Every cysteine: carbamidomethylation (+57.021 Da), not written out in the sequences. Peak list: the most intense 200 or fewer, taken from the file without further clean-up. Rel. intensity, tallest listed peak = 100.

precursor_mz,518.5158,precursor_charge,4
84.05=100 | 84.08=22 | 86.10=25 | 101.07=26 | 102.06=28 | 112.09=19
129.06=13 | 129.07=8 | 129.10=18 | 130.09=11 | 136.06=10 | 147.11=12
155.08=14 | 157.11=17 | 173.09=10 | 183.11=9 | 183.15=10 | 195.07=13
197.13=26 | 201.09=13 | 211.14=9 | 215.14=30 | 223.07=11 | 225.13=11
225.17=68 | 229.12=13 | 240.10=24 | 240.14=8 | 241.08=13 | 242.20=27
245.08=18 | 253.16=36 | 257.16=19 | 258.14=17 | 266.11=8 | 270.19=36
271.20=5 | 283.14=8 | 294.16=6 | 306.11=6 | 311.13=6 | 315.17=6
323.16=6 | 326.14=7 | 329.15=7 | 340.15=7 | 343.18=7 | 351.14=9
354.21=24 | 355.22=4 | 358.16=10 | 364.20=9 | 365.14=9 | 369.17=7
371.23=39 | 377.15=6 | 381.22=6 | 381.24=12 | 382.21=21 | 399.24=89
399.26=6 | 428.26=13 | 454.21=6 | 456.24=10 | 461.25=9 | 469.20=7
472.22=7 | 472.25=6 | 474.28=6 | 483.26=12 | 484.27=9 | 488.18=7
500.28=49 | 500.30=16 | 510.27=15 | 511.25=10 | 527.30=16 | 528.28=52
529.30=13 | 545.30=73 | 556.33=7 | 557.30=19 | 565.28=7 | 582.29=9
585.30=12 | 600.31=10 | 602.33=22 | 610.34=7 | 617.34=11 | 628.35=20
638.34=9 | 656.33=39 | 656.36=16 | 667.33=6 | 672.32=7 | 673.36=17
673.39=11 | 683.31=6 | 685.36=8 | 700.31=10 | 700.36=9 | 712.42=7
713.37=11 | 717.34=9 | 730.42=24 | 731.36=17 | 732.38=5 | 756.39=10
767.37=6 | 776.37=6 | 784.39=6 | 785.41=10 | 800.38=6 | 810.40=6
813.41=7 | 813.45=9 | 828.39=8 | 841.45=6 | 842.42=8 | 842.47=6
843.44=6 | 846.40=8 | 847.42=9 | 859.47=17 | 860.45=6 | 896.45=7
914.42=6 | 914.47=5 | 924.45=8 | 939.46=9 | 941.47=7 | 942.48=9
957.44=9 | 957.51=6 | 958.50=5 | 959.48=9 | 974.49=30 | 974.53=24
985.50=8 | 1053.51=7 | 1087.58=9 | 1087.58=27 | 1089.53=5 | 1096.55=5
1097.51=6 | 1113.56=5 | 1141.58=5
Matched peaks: y1 +K (147.11); y5 (617.34); y6 +I (730.42); y7 +E (859.47); y8 +D (974.49); y9 +L (1087.58); b2 +RI (270.19); b3 +E (399.24); b4 +E (528.28); b6 +QQ (784.39); y1-H2O (129.10); y2-H2O (257.16); y2-NH3 (258.14); y5-NH3 (600.31); y7-H2O (841.45); y14-NH3++ (828.39); b2-NH3 (253.16); b3-NH3 (382.21); b4-H2O (510.27); b4-NH3 (511.25); b6-NH3 (767.37); a2 (242.20); a4 (500.28); internal QAE-H2O (311.13); internal QAE (329.15); internal ELD-H2O (340.15); internal RGE (343.18); internal ELD (358.16); imm E-H2O (84.05); imm K-NH3 (84.08); imm L/I (86.10); imm Q (101.07); imm E (102.06); imm R-NH3 (112.09); y7-H2O M+1 (842.47)
Proposed sequence: RIEEQQAELDEIRGEQK (0.99)
PTMs: none; Molecular formula: C85H143N27O33; Monoisotopic mass: 2070.0342 Da; Error: -0.0 ppm; Cleavages seen: 10 of 16; Source protein: Peptide chain release factor 2 (prfB, P28367); Position in protein: 298-314; Protein's organism: Bacillus subtilis; Precursor neutral mass: 2070.034 Da; Residues the ladder does not order: R1-I2, A7-E8, R13-Q16

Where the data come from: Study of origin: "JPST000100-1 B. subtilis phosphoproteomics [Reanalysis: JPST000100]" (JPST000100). Sample: Bacillus subtilis. Experimental condition: extract: phosphopeptide enrichment. Digestion: trypsin. Instrument = TripleTOF 5600.